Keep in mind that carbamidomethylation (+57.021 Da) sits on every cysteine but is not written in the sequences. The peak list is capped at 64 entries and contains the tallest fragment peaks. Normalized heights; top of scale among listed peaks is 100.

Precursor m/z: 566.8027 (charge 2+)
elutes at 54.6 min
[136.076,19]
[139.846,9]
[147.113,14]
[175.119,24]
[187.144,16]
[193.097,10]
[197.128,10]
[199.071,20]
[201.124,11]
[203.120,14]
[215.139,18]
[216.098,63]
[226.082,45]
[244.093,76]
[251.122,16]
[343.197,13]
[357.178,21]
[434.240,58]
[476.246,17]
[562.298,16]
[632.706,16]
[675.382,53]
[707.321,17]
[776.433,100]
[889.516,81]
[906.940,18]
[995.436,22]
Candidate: NEITLQWTK - firm, 99%
Calculated mass: 1131.5924 Da | Explained intensity: 73% | Protein: Titin (Ttn, A2ASS6) | Position in protein: 25324-25332 | Measured neutral mass: 1131.591 Da | Order not shown by the fragments: N1-E2, W7-T8
Fragment matches:
[136.076,19] (unassigned)
[139.846,9] (unassigned)
[147.113,14] (y1)
[175.119,24] (unassigned)
[187.144,16] (internal IT-CO)
[193.097,10] (unassigned)
[197.128,10] (internal IT-H2O)
[199.071,20] (unassigned)
[201.124,11] (unassigned)
[203.120,14] (unassigned)
[215.139,18] (internal IT)
[216.098,63] (a2)
[226.082,45] (b2-H2O)
[244.093,76] (b2)
[251.122,16] (unassigned)
[343.197,13] (internal TLQ)
[357.178,21] (b3)
[434.240,58] (y3)
[476.246,17] (unassigned)
[562.298,16] (y4)
[632.706,16] (unassigned)
[675.382,53] (y5)
[707.321,17] (unassigned)
[776.433,100] (y6)
[889.516,81] (y7)
[906.940,18] (unassigned)
[995.436,22] (unassigned)

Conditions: This one is from Mus musculus. The sample: material: soleus muscle fiber sarcoplasm, laser-microdissected; extract: tryptic digest. Digestion enzyme: trypsin. Acquired on Q Exactive.